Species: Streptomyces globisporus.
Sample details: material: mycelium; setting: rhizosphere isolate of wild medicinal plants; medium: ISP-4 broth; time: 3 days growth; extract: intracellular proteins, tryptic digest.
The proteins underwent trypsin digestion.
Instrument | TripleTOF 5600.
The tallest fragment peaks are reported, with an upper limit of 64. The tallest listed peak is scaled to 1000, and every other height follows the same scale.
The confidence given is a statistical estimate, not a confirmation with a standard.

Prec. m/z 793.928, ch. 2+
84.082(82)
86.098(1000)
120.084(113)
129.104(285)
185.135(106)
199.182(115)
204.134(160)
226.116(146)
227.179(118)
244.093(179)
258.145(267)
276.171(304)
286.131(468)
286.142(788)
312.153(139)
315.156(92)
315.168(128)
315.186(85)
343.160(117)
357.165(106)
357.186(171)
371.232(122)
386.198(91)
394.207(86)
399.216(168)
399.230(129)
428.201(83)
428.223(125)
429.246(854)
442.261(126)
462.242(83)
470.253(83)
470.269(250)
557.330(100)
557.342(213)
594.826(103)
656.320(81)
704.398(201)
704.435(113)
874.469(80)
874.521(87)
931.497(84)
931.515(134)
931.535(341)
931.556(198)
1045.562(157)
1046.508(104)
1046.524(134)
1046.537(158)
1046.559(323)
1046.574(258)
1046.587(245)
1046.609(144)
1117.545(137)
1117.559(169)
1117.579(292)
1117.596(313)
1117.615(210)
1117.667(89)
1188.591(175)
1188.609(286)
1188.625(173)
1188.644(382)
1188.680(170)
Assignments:
204.13: y2 +GK
429.25: y4 +PQ
557.34: y5 +K
704.40: y6 +F
874.52: y8 +GI
931.54: y9 +G
1046.56: y10 +N(+0.98)
1117.60: y11 +A
1188.64: y12 +A
594.83: y12^2
286.14: b3 +GDL
399.23: b4 +L
470.25: b5 +A
656.32: b7 +AN(+0.98)
315.17: y3-17
258.15: a3
371.23: a4
244.09: AN(+0.98)G internal
276.17: FK internal
343.16: N(+0.98)GGI internal
84.08: K-17 immonium
86.10: L/I immonium
Hits: {"GDLLAAN(+0.98)GGIFKPQGK": "99%"}
Modified residues: deamidation on N7; Protein: Malate dehydrogenase (mdh, A0ABM9GRL2); Taxon: Streptomyces globisporus; Neutral mass: 1585.841 Da; Order not fixed by the main ion series: G1-L3, G9-I10, P13-Q14, G15-K16